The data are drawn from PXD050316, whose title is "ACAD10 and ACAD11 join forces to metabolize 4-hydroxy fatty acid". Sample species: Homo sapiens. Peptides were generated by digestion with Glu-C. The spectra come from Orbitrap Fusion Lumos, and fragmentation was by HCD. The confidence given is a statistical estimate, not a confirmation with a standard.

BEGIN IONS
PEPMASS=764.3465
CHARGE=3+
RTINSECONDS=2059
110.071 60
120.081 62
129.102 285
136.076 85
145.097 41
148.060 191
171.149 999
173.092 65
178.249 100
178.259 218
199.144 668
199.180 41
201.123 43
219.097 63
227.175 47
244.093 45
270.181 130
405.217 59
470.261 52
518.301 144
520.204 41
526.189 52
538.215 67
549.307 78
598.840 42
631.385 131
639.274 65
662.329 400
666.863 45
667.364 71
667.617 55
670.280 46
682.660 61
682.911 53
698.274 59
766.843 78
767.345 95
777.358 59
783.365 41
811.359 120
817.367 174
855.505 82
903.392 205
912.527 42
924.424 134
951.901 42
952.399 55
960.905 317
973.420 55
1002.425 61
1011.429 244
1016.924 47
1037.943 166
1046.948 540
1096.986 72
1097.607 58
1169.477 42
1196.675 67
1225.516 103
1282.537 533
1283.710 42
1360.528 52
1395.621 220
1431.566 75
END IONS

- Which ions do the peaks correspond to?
  - y1, 148.060
- y5, 662.329
- y6, 777.358
- y7, 924.424
- y10, 1225.516
- y11, 1282.537
- y12, 1395.621
- y13^2, 766.843
- y14^2, 817.367
- y16^2, 903.392
- y17^2, 960.905
- y18^2, 1011.429
- y19^2, 1046.948
- b2, 199.144
- b3, 270.181
- y17-18^2, 951.901
- y17-17^2, 952.399
- y18-18^2, 1002.425
- y19-18^2, 1037.943
- a2, 171.149
- internal-AT-28, 145.097
- internal-AT, 173.092
- internal-DQ, 244.093
- immonium H, 110.071
- immonium F, 120.081
- y13^2 isotope, 767.345

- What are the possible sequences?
  VVATN[Deamidated]GDTHLGGEDFDQRVME
Match confidence: confident

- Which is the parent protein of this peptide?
  Endoplasmic reticulum chaperone BiP (HSPA5, P11021), residues 244 to 264.

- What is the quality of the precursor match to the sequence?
  Calculation gives m/z 764.3463, hence an error of +0.2 ppm.

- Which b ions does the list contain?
  b2 and b3.

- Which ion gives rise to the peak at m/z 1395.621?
  m/z 1395.621: y12, the last 12 residues (LGGEDFDQRVME), charge 1+.